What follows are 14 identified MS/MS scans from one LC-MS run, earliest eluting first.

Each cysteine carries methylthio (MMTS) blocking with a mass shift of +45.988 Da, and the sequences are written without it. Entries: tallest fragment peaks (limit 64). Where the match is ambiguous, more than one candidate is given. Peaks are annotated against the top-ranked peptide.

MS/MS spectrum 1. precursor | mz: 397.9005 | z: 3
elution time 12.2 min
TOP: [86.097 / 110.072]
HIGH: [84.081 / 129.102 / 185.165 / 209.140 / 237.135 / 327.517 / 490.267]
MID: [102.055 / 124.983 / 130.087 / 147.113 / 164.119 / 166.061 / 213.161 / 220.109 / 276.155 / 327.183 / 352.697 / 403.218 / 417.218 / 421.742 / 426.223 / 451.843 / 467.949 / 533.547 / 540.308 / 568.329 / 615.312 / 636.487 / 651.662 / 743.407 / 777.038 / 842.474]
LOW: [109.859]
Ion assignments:
m/z 147.113: y1+
m/z 276.155: y2+
m/z 743.407: y6+
m/z 842.474: y7+
m/z 421.742: y7++
m/z 490.267: y8++
m/z 327.183: y8+++
m/z 213.161: b2+
m/z 129.102: y1-H2O+
m/z 130.087: y1-NH3+
m/z 185.165: a2+
m/z 209.140: int. VH-CO
m/z 237.135: int. VH
m/z 84.081: imm. K-NH3
m/z 86.097: imm. L/I
m/z 102.055: imm. E
m/z 110.072: imm. H
Top hit: IVHVDRPVEK
Confidence: almost certain, 99%
Calculated mass: 1190.6772 Da | Mass error: +2.1 ppm | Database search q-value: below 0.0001 | Order not fixed by the main ion series: I1-V2, D5-V8

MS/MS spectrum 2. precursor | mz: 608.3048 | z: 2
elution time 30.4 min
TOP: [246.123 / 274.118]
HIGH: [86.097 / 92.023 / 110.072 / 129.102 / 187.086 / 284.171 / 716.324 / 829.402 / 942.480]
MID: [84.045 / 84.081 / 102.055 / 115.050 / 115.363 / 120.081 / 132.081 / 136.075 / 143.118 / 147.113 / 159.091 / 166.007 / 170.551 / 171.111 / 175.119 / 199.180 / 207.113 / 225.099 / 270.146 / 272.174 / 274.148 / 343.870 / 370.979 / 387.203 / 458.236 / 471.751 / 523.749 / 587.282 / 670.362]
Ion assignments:
m/z 147.113: y1+
m/z 284.171: y2+
m/z 458.236: y4+
m/z 587.282: y5+
m/z 716.324: y6+
m/z 829.402: y7+
m/z 942.480: y8+
m/z 471.751: y8++
m/z 274.118: b2+
m/z 387.203: b3+
m/z 129.102: y1-H2O+
m/z 246.123: a2+
m/z 225.099: int. SH
m/z 84.045: imm. E-H2O
m/z 84.081: imm. K-NH3
m/z 86.097: imm. L/I
m/z 102.055: imm. E
m/z 110.072: imm. H
m/z 159.091: imm. W
Top hit: SWLLEESSHK
Confidence: almost certain, 99%
Calculated mass: 1214.5932 Da | Mass error: +1.6 ppm | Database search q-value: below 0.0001 | Order not fixed by the main ion series: S1-W2

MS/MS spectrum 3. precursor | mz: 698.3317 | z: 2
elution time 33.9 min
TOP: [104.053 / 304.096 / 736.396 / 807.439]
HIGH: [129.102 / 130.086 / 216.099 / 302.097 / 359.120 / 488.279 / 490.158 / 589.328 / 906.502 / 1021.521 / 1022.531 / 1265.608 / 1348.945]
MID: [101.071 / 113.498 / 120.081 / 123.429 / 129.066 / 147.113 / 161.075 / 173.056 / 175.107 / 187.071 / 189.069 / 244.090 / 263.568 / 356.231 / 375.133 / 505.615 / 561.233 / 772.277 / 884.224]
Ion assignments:
m/z 147.113: y1+
m/z 488.279: y4+
m/z 589.328: y5+
m/z 736.396: y6+
m/z 807.439: y7+
m/z 906.502: y8+
m/z 1021.521: y9+
m/z 189.069: b2+
m/z 304.096: b3+
m/z 375.133: b4+
m/z 490.158: b5+
m/z 129.102: y1-H2O+
m/z 130.086: y1-NH3+
m/z 356.231: y3-H2O+
m/z 161.075: a2+
m/z 173.056: int. GD
m/z 187.071: int. DA
m/z 216.099: int. TN
m/z 244.090: int. GDA
m/z 302.097: int. DAD
m/z 359.120: int. GDAD
m/z 101.071: imm. Q
m/z 104.053: imm. M
m/z 120.081: imm. F
m/z 1022.531: y9+ 13C
Top hit: MGDADVAFTNQVK
Confidence: almost certain, 99%
Calculated mass: 1394.6500 Da | Mass error: -0.8 ppm | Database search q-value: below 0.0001 | Order not fixed by the main ion series: M1-G2, N10-V12

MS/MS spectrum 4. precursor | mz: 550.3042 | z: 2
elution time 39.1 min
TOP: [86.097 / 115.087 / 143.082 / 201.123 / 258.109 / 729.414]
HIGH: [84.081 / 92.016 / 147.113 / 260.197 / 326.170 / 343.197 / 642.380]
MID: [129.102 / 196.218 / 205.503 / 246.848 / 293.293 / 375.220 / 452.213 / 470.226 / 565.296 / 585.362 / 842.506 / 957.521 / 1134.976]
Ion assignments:
m/z 147.113: y1+
m/z 260.197: y2+
m/z 375.220: y3+
m/z 585.362: y5+
m/z 642.380: y6+
m/z 729.414: y7+
m/z 842.506: y8+
m/z 957.521: y9+
m/z 143.082: b2+
m/z 258.109: b3+
m/z 129.102: y1-H2O+
m/z 115.087: a2+
m/z 201.123: int. IS
m/z 326.170: int. PLD
m/z 84.081: imm. K-NH3
m/z 86.097: imm. L/I
Top hit: AADISGPLDLK
Confidence: almost certain, 99%
Calculated mass: 1098.5921 Da | Mass error: +1.6 ppm | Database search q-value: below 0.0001 | Order not fixed by the main ion series: P7-L8

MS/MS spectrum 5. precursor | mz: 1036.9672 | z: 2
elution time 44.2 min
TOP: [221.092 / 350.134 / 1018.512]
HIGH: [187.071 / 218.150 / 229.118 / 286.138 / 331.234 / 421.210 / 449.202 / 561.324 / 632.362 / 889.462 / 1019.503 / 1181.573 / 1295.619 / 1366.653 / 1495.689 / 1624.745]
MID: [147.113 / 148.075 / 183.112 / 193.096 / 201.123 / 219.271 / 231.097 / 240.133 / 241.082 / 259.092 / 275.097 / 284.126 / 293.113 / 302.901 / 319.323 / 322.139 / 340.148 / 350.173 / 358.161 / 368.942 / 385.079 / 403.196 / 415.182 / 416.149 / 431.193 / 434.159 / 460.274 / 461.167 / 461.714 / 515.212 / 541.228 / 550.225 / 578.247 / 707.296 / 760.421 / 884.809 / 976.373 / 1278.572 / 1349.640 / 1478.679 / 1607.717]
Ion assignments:
m/z 147.113: y1+
m/z 218.150: y2+
m/z 331.234: y3+
m/z 460.274: y4+
m/z 561.324: y5+
m/z 632.362: y6+
m/z 760.421: y7+
m/z 889.462: y8+
m/z 1018.512: y9+
m/z 1181.573: y10+
m/z 1295.619: y11+
m/z 1366.653: y12+
m/z 1495.689: y13+
m/z 1624.745: y14+
m/z 221.092: b2+
m/z 350.134: b3+
m/z 449.202: b4+
m/z 578.247: b5+
m/z 707.296: b6+
m/z 201.123: y2-NH3+
m/z 1278.572: y11-NH3+
m/z 1349.640: y12-NH3+
m/z 1478.679: y13-NH3+
m/z 1607.717: y14-NH3+
m/z 431.193: b4-H2O+
m/z 193.096: a2+
m/z 322.139: a3+
m/z 421.210: a4+
m/z 187.071: int. GE
m/z 229.118: int. EV
m/z 231.097: int. TE
m/z 241.082: int. EE-H2O
m/z 259.092: int. EE
m/z 286.138: int. GEV
m/z 293.113: int. YE
m/z 340.148: int. EVE-H2O
m/z 358.161: int. EVE
m/z 415.182: int. GEVE
Top hit: YGEVEEANYEEQATELAK
Confidence: almost certain, 99%
Calculated mass: 2071.9222 Da | Mass error: -1.1 ppm | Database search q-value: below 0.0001 | Order not fixed by the main ion series: Y1-G2

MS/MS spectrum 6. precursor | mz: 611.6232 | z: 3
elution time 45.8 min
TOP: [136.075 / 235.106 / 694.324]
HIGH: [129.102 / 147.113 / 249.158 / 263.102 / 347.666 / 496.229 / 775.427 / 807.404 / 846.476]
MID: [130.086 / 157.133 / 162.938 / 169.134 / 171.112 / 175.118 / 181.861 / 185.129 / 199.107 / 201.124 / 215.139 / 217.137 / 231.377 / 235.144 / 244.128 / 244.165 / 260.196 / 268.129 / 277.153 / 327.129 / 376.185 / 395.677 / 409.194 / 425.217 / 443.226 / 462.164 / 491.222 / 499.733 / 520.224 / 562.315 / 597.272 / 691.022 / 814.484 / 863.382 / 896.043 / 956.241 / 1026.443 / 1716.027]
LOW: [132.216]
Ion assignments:
m/z 147.113: y1+
m/z 260.196: y2+
m/z 409.194: y3+
m/z 496.229: y4+
m/z 597.272: y5+
m/z 694.324: y6+
m/z 347.666: y6++
m/z 807.404: y7+
m/z 277.153: b2+
m/z 863.382: b8+
m/z 1026.443: b9+
m/z 129.102: y1-H2O+
m/z 130.086: y1-NH3+
m/z 249.158: a2+
m/z 171.112: int. PT-CO
m/z 199.107: int. PT
m/z 244.128: int. DK
m/z 136.075: imm. Y
Top hit: LYDKDGNGYIPTSCLK
Confidence: almost certain, 99%
Calculated mass: 1831.8485 Da | Mass error: -0.4 ppm | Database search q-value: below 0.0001 | Order not fixed by the main ion series: L1-Y2, D3-G8

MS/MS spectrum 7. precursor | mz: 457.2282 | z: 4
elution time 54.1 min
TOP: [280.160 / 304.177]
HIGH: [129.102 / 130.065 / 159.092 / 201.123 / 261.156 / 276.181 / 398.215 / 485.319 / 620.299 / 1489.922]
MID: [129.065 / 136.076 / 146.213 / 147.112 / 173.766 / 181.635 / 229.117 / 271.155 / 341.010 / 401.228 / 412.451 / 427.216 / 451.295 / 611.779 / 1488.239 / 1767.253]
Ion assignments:
m/z 147.112: y1+
m/z 261.156: y2+
m/z 398.215: y3+
m/z 620.299: y11++
m/z 304.177: b2+
m/z 401.228: b3+
m/z 129.102: y1-H2O+
m/z 611.779: y11-NH3++
m/z 276.181: a2+
m/z 159.092: imm. W
Top hit: RFPWGDGNHTLFHNK
Confidence: highly likely, 90%
Calculated mass: 1824.8808 Da | Mass error: +1.6 ppm | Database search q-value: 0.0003 | Order not fixed by the main ion series: R1-F2, G5-F12

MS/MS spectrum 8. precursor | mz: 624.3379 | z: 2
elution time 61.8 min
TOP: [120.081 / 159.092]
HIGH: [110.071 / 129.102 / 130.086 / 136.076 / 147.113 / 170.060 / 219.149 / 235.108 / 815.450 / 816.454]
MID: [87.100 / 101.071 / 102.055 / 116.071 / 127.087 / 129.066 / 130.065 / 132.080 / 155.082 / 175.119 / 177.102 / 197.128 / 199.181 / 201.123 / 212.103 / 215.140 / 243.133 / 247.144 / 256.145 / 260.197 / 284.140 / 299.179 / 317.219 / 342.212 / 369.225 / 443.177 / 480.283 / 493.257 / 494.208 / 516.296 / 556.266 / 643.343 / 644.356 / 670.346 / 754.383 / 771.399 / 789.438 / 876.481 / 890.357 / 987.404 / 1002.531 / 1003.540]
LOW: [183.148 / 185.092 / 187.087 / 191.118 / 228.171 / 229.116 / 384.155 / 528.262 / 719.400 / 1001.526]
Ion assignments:
m/z 147.113: y1+
m/z 260.197: y2+
m/z 815.450: y7+
m/z 1001.526: y8+
m/z 247.144: b2+
m/z 129.102: y1-H2O+
m/z 130.086: y1-NH3+
m/z 219.149: a2+
m/z 185.092: int. PS
m/z 215.140: int. EL-CO
m/z 243.133: int. EL
m/z 256.145: int. WP-CO
m/z 284.140: int. WP
m/z 443.177: int. PSEE
m/z 102.055: imm. E
m/z 120.081: imm. F
m/z 159.092: imm. W
Top hit: FVWPSEELLK
Confidence: highly likely, 90%
Calculated mass: 1246.6598 Da | Mass error: +1.2 ppm | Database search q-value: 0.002 | Order not fixed by the main ion series: F1-V2, P4-L8

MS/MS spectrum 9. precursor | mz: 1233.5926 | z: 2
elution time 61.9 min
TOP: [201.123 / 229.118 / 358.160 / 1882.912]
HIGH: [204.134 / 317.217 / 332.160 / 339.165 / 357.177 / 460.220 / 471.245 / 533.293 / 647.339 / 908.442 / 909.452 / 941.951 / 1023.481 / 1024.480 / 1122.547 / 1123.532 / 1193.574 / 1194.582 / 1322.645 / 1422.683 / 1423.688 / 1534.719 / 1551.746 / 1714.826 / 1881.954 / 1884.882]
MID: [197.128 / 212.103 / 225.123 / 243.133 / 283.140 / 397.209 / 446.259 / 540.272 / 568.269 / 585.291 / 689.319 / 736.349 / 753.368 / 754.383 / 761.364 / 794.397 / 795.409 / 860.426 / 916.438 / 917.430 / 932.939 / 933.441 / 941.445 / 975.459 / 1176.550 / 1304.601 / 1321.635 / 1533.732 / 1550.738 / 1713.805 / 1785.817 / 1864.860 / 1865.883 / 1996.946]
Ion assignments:
m/z 204.134: y2+
m/z 317.217: y3+
m/z 446.259: y4+
m/z 533.293: y5+
m/z 647.339: y6+
m/z 794.397: y7+
m/z 908.442: y8+
m/z 1023.481: y9+
m/z 1122.547: y10+
m/z 1193.574: y11+
m/z 1321.635: y12+
m/z 1422.683: y13+
m/z 1550.738: y14+
m/z 1713.805: y15+
m/z 941.445: y17++
m/z 229.118: b2+
m/z 358.160: b3+
m/z 471.245: b4+
m/z 585.291: b5+
m/z 753.368: b7+
m/z 916.438: b8+
m/z 1176.550: y11-NH3+
m/z 1304.601: y12-NH3+
m/z 1533.732: y14-NH3+
m/z 1864.860: y17-NH3+
m/z 932.939: y17-NH3++
m/z 736.349: b7-NH3+
m/z 201.123: a2+
m/z 212.103: int. NP
m/z 225.123: int. IE-H2O
m/z 243.133: int. IE
m/z 283.140: int. NPA
m/z 332.160: int. PAY
m/z 339.165: int. ELN-H2O
m/z 357.177: int. ELN
m/z 460.220: int. PAYQ
m/z 689.319: int. PAYQTQ
m/z 909.452: y8+ 13C
m/z 933.441: y17-NH3++ 13C
m/z 1024.480: y9+ 13C
m/z 1194.582: y11+ 13C
m/z 1322.645: y12+ 13C
m/z 1423.688: y13+ 13C
Top hit: DIELNPAYQTQAVDNFNSELGK
Confidence: almost certain, 99%
Calculated mass: 2465.1710 Da | Mass error: -0.2 ppm | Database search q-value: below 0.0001 | Order not fixed by the main ion series: D1-I2, P6-A7, G21-K22

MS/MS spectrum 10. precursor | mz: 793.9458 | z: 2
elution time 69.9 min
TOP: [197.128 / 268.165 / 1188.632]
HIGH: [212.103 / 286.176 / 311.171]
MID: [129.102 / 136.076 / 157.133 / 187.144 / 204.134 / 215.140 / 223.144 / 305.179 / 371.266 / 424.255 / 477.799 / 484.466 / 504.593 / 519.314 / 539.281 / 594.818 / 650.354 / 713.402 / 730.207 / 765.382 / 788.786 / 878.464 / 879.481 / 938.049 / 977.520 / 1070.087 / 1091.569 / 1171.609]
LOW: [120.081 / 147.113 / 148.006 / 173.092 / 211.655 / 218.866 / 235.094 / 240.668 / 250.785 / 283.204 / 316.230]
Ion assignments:
m/z 147.113: y1+
m/z 204.134: y2+
m/z 305.179: y3+
m/z 519.314: y5+
m/z 650.354: y6+
m/z 765.382: y7+
m/z 878.464: y8+
m/z 1091.569: y10+
m/z 1188.632: y11+
m/z 594.818: y11++
m/z 215.140: b2+
m/z 286.176: b3+
m/z 129.102: y1-H2O+
m/z 1171.609: y11-NH3+
m/z 197.128: b2-H2O+
m/z 268.165: b3-H2O+
m/z 187.144: a2+
m/z 173.092: int. TA
m/z 212.103: int. PN
m/z 311.171: int. PNV
m/z 424.255: int. LPNV
m/z 539.281: int. PNVLD
Top hit: LTALPNVLDMTLTGK
Confidence: almost certain, 99%
Calculated mass: 1585.8749 Da | Mass error: +1.3 ppm | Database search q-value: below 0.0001 | Order not fixed by the main ion series: L1-T2, N6-V7, T11-L12

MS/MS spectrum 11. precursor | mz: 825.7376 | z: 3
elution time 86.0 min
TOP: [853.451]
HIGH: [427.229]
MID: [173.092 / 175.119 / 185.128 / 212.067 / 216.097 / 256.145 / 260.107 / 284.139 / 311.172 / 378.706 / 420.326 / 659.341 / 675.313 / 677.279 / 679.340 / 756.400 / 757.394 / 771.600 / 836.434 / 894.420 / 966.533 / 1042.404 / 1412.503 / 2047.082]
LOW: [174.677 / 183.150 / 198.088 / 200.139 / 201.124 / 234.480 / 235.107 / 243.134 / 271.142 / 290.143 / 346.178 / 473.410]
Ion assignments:
m/z 175.119: y1+
m/z 290.143: y2+
m/z 659.341: y6+
m/z 756.400: y7+
m/z 378.706: y7++
m/z 853.451: y8+
m/z 427.229: y8++
m/z 966.533: y9+
m/z 185.128: b2+
m/z 675.313: b7+
m/z 1042.404: b10+
m/z 836.434: y8-NH3+
m/z 198.088: int. QS-H2O
m/z 216.097: int. QS
m/z 256.145: int. PW-CO
m/z 260.107: int. MQ
m/z 284.139: int. PW
Top hit: AIMQSGSAFCPWALIPPGIAQDR
Confidence: highly likely, 90%
Calculated mass: 2474.1909 Da | Mass error: +0.0 ppm | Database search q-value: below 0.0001 | Order not fixed by the main ion series: A1-I2, M3-S7, A8-C10, P11-L14, G18-Q21

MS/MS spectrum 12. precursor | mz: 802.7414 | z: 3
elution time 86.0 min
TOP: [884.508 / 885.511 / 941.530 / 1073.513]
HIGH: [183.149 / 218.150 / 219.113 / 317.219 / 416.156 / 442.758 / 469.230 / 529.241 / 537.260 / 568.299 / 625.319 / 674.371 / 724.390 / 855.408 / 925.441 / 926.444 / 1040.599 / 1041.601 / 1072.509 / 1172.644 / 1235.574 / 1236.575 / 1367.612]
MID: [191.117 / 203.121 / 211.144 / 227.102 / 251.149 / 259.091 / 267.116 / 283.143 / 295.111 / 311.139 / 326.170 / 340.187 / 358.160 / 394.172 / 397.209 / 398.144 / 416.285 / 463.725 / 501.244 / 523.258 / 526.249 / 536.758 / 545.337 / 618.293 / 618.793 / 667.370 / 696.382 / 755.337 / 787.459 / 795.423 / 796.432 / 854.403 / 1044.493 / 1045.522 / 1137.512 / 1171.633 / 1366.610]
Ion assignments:
m/z 218.150: y2+
m/z 317.219: y3+
m/z 416.285: y4+
m/z 674.371: y6+
m/z 787.459: y7+
m/z 884.508: y8+
m/z 442.758: y8++
m/z 941.530: y9+
m/z 1040.599: y10+
m/z 1171.633: y11+
m/z 416.156: b3+
m/z 529.241: b4+
m/z 755.337: b6+
m/z 854.403: b7+
m/z 925.441: b8+
m/z 1072.509: b9+
m/z 536.758: b9++
m/z 1235.574: b10+
m/z 618.293: b10++
m/z 1366.610: b11+
m/z 398.144: b3-H2O+
m/z 501.244: a4+
m/z 183.149: int. LP-CO
m/z 191.117: int. AF-CO
m/z 211.144: int. LP
m/z 219.113: int. AF
m/z 227.102: int. PE
m/z 251.149: int. HL
m/z 259.091: int. EE
m/z 267.116: int. YM-CO
m/z 283.143: int. FY-CO
m/z 295.111: int. YM
m/z 311.139: int. FY
m/z 326.170: int. PEV
m/z 340.187: int. LPE
m/z 358.160: int. EEV
m/z 397.209: int. PEVA
m/z 469.230: int. PIEE
m/z 568.299: int. PIEEV
m/z 667.370: int. PIEEVV
m/z 618.793: b10++ 13C
m/z 855.408: b7+ 13C
m/z 885.511: y8+ 13C
m/z 926.444: b8+ 13C
m/z 1041.601: y10+ 13C
m/z 1172.644: y11+ 13C
m/z 1236.575: b10+ 13C
Top hit: YDHLPEVAFYMVGPIEEVVAK
Confidence: almost certain, 99%
Calculated mass: 2405.1977 Da | Mass error: +1.9 ppm | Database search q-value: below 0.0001 | Order not fixed by the main ion series: Y1-H3, P5-E6, A20-K21

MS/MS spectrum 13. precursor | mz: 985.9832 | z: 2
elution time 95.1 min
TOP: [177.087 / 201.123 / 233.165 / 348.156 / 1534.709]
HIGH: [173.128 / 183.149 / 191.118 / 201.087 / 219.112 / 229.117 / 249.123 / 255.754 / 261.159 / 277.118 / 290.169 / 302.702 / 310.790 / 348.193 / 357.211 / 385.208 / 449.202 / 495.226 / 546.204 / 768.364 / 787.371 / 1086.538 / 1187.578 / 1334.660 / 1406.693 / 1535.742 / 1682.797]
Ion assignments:
m/z 177.087: y2+
m/z 290.169: y3+
m/z 357.211: b3+
m/z 787.371: b7+
m/z 1086.538: b10+
m/z 1187.578: b11+
m/z 1334.660: b12+
m/z 1534.709: b14+
m/z 348.156: int. FAE
m/z 348.193: int. FLS
m/z 449.202: int. TFAE
m/z 495.226: int. FAEF
Top hit: IKDISDDLDATFAEFLSA
Confidence: highly likely, 90%
Calculated mass: 1969.9521 Da | Mass error: -0.1 ppm | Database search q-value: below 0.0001 | Order not fixed by the main ion series: I1-D3, I4-D7, L8-A10, A13-E14, S17-A18

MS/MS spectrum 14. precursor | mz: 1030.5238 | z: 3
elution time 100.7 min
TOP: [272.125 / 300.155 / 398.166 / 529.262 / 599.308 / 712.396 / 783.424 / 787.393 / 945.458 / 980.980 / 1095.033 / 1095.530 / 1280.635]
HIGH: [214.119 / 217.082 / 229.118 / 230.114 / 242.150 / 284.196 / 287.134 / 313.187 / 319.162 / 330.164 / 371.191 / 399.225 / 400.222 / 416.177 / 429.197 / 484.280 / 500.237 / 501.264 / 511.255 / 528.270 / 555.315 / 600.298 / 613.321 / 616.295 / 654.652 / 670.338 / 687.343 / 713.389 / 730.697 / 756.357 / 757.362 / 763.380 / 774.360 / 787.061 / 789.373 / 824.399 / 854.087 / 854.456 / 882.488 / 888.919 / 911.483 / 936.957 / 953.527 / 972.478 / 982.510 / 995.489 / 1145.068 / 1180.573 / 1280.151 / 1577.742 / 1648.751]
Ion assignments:
m/z 319.162: y4+
m/z 287.134: b3+
m/z 416.177: b4+
m/z 529.262: b5+
m/z 616.295: b6+
m/z 774.360: b8+
m/z 1577.742: b16+
m/z 789.373: b16++
m/z 1648.751: b17+
m/z 888.919: b18++
m/z 945.458: b19++
m/z 980.980: b20++
m/z 1095.033: b22++
m/z 230.114: y3-H2O+
m/z 400.222: y5-H2O+
m/z 713.389: y8-H2O+
m/z 398.166: b4-H2O+
m/z 511.255: b5-H2O+
m/z 756.357: b8-H2O+
m/z 936.957: b19-NH3++
m/z 972.478: b20-NH3++
m/z 501.264: a5+
m/z 214.119: int. AAA
m/z 242.150: int. VAA
m/z 272.125: int. AEA
m/z 284.196: int. IAV
m/z 300.155: int. AVE
m/z 313.187: int. AQI
m/z 330.164: int. SEL
m/z 371.191: int. VAEA
m/z 399.225: int. AVEV
m/z 429.197: int. EVAE
m/z 1095.530: b22++ 13C
Top hit: AQSELSSASSETAKAEAQIAVEVAEALVAAAS
Confidence: highly likely, 90%
Calculated mass: 3088.5412 Da | Mass error: +2.7 ppm | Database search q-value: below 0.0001 | Order not fixed by the main ion series: A1-S3, S7-A8, S9-E16, V21-E22, V23-V28, A29-S32

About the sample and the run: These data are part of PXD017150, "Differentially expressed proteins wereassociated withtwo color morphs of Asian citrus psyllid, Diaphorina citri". This one is from Diaphorina citri. Proteolytic enzyme: trypsin. Instrument = Q Exactive.